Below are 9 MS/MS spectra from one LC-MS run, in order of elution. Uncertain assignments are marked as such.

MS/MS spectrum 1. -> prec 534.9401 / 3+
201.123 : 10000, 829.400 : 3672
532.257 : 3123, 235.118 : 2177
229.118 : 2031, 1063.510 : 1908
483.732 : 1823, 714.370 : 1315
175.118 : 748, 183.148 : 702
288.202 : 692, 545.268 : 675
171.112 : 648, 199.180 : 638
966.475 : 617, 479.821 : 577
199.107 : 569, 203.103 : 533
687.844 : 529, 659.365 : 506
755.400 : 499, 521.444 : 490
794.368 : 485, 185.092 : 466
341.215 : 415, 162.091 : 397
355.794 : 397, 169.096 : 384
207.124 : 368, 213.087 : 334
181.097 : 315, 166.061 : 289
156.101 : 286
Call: DITPIPHN[Deamidated]GC[Carbamidomethyl]RPPK, 90%
Mods: deamidation on N8 and carbamidomethylation on C10; Theoretical neutral mass: 1601.7984 Da; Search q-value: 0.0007
Marked peaks:
mz,ion
171.112,y3++
181.097,int(TP-H2O)
199.107,int(TP)
201.123,a2
207.124,int(PH-CO)
229.118,b2
235.118,int(PH)
341.215,y3
483.732,y8++
532.257,y9++
687.844,y12++
714.370,y6
829.400,y7
1063.510,y9

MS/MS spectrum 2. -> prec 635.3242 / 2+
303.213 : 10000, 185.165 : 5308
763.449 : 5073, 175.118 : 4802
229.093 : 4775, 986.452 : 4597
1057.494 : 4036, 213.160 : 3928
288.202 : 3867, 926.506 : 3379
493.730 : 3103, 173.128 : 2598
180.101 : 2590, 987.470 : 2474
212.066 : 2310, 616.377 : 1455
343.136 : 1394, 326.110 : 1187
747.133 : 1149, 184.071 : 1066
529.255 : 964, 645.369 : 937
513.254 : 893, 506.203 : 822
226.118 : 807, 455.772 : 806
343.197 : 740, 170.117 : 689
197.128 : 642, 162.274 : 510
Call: NNNYFVVDKR selected as M+1, 99%
Mods: none; Theoretical neutral mass: 1267.6309 Da; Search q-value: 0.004
Marked peaks:
mz,ion
175.118,y1
212.066,b2-NH3
229.093,b2
303.213,y2
326.110,b3-NH3
343.136,b3
343.197,int(VDK)
506.203,b4
616.377,y5
763.449,y6
926.506,y7

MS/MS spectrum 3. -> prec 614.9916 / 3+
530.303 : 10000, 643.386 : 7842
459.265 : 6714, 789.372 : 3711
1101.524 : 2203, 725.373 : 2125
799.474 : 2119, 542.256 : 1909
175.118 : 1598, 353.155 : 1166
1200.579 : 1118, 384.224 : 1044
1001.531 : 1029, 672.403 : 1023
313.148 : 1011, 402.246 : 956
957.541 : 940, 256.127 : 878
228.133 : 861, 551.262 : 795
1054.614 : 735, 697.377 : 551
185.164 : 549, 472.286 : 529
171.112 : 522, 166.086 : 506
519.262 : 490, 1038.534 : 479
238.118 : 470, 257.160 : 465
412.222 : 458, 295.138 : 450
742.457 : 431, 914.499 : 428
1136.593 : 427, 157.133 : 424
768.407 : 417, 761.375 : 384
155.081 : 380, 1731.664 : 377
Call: VMM[Oxidation]RPASPGTGVIAGGAVR, 50%; or VM[Oxidation]MRPASPGTGVIAGGAVR, 40%; or VMMRP[Oxidation]ASPGTGVIAGGAVR, 5%
Same sequence; the site is what is uncertain.
Marked peaks for the first candidate:
mz,ion
155.081,int(PG)
171.112,int(AV)
175.118,y1
228.133,int(GAV)
238.118,int(PAS-H2O)
256.127,int(PAS)
257.160,y2-NH3
313.148,int(ASPG)
402.246,y4
459.265,y5
530.303,y6
542.256,b11-H2O++
551.262,b11++
643.386,y7
725.373,b7-CH4SO
742.457,y8
761.375,a7
789.372,b7
799.474,y9
957.541,y11
1101.524,b11
1200.579,b12

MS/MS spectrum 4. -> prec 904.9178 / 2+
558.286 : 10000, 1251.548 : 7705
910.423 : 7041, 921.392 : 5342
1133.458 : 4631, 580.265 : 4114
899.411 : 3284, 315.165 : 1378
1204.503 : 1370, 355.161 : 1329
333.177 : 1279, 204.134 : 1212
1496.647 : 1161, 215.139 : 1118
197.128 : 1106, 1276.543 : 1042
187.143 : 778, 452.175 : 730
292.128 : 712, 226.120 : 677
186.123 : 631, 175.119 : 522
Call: LTVGYAAPDPEDPQEGK with a sodium ion in place of a proton (+21.982 Da); the site is not settled, 40%
Marked peaks:
mz,ion
186.123,y2-H2O
187.143,a2
197.128,b2-H2O
204.134,y2
215.139,b2
226.120,int(PQ)
292.128,int(GYA)
315.165,y3-H2O
333.177,y3
355.161,int(PQE)
558.286,y5
899.411,y8
910.423,b9
1133.458,y10
1204.503,y11
1251.548,b12

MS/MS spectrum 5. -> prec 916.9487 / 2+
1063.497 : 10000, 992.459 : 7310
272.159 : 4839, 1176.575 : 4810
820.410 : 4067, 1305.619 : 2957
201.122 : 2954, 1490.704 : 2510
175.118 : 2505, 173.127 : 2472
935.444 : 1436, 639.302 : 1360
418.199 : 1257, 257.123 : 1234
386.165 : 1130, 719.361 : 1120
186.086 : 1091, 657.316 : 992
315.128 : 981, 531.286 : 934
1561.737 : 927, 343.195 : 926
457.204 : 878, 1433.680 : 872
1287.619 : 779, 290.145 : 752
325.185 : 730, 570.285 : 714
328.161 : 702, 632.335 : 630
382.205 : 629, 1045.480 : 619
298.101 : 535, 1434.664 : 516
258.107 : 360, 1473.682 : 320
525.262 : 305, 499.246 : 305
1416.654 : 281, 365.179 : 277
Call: unidentified

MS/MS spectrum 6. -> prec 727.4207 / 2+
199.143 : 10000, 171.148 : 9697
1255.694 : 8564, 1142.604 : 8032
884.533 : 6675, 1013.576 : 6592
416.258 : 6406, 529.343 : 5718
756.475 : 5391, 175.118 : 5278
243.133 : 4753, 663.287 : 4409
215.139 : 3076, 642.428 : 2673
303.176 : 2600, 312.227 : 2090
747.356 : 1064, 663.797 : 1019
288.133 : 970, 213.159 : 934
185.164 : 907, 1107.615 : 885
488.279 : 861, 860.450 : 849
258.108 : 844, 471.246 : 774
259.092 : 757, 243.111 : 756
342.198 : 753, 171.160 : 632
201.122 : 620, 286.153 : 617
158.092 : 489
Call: no reliable match

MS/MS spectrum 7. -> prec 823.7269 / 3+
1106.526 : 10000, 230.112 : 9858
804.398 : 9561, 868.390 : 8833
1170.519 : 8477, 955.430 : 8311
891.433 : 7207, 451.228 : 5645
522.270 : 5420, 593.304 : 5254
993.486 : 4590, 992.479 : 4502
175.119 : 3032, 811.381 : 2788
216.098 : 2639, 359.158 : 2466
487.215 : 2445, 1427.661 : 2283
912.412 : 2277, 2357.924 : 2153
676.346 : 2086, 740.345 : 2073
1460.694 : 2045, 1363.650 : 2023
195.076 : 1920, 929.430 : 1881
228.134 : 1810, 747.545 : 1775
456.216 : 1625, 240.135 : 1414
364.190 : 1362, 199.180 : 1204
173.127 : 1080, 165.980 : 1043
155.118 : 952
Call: unidentified

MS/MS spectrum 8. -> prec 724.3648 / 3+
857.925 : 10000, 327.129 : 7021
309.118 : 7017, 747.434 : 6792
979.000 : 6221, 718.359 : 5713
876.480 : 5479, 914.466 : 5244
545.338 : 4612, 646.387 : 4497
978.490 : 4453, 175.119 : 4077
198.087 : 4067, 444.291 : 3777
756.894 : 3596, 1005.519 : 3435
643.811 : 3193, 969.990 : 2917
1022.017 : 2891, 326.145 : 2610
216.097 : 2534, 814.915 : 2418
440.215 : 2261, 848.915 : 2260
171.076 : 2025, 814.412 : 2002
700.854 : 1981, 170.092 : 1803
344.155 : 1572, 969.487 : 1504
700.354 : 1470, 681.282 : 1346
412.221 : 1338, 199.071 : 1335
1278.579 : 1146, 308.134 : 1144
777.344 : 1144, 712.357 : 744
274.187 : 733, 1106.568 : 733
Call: not identified

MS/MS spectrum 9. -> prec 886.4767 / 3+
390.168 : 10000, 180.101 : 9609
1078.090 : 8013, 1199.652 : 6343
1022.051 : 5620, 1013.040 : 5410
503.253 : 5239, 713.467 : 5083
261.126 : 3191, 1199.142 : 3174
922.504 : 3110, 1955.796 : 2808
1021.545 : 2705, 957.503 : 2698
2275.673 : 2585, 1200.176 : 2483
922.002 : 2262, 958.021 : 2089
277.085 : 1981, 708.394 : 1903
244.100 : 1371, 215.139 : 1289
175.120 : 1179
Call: unidentified

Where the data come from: Sample details: organism: Trichodesmium; material: colonies of mixed morphology; setting: open ocean surface, subtropical Atlantic; extract: SDS protein extract, tryptic digest. Digestion: trypsin. The instrument used was Q Exactive HF.